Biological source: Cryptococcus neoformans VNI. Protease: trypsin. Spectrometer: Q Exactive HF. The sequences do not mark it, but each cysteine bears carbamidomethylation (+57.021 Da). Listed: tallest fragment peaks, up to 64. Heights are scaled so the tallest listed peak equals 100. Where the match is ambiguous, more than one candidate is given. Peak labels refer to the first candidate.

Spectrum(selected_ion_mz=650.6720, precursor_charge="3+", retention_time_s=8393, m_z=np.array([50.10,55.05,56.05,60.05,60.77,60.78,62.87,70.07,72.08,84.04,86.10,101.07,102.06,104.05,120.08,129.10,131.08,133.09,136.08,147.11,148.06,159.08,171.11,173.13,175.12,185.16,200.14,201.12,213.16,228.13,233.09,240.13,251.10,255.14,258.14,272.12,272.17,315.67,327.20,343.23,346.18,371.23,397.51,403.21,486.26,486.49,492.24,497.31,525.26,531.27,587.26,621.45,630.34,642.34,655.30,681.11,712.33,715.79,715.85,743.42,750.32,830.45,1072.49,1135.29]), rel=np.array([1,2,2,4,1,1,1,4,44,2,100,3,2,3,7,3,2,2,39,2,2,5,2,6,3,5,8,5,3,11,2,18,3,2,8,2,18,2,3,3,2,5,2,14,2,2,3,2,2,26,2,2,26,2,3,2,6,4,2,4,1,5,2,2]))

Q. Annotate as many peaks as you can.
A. 86.10 immonium L/I, 72.08 immonium V, 136.08 immonium Y, 531.27 y4, 630.34 y5, 240.13 b3-H2O, 272.17 y2, 403.21 y3, 228.13 VQ internal, 258.14 b3, 200.14 VQ-CO internal, 173.13 SL-CO internal, 830.45 y7, 201.12 SL internal, 159.08 b2, 371.23 b4, 185.16 VL-CO internal, 743.42 y6, 60.05 immonium S, 70.07 immonium P, 213.16 VL internal, 104.05 immonium M, 175.12 y1, 251.10 YS internal, 101.07 immonium Q, 343.23 a4, 131.08 a2, 255.14 y2-NH3, 315.67 y5++, 272.12 DGV internal, 486.26 b5, 642.34 b7, 84.04 immonium Q-NH3, 233.09 YS-H2O internal, 525.26 b6-H2O

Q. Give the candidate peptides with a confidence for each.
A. {"ASVLDGVDSLYSIVQMPR": "99%"}

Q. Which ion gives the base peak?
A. The signal at m/z 86.10 corresponds to immonium L/I, namely the immonium ion of leucine or isoleucine.

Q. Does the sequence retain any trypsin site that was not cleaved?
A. The peptide contains none.